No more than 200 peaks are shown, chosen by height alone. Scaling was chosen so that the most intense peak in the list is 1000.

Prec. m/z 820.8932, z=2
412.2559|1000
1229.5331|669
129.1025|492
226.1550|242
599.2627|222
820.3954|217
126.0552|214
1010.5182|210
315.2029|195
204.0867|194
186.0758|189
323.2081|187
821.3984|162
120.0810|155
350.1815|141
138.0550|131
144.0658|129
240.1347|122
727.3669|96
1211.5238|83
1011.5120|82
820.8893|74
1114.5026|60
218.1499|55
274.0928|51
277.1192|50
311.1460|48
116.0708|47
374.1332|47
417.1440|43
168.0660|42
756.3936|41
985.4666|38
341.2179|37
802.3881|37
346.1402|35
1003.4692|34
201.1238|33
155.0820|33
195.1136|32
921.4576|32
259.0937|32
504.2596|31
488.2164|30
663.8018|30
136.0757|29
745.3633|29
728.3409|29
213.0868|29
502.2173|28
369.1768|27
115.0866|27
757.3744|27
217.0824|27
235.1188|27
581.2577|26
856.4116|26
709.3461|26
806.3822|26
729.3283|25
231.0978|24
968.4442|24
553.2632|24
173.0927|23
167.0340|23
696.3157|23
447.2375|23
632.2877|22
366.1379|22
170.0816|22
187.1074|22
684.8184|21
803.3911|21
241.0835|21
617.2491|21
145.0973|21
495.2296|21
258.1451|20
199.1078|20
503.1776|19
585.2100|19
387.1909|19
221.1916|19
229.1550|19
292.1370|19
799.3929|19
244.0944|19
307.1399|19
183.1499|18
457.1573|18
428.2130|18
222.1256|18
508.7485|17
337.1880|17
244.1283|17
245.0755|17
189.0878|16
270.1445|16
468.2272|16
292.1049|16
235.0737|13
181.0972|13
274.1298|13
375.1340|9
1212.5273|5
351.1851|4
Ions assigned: immonium F = 120.0810; y2-17 = 201.1238; y2 = 218.1499; y3 = 315.2029; int PPK = 323.2081; a3 = 346.1402; int KEE-18 = 369.1768; b3 = 374.1332; b3 isotope = 375.1340; int KEE = 387.1909; y4 = 412.2559; int KEED = 502.2173; b4 = 503.1776; b11(2+) = 663.8018; int PKEEDP = 696.3157; precursor(2+) = 820.8893; b7 = 856.4116; b8-17 = 968.4442; b8 = 985.4666; y9 = 1010.5182; b9 = 1114.5026; b10-18 = 1211.5238; b10-18 isotope = 1212.5273; b10 = 1229.5331
Candidate: [Gln->pyro-Glu]-QDFEKPKEEDPPKA (prob. 0.99)
Molecular formula: C73H109N17O26 | Species: Homo sapiens | Residues the ladder does not order: Q1-F3, P6-K7, K13-A14

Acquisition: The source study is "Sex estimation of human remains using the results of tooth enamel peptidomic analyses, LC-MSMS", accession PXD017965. Organism(s): Homo sapiens. Experimental condition: material: tooth enamel (archaeological remains). The analysis was done without digesting the sample with a protease. Instrument used: Q Exactive.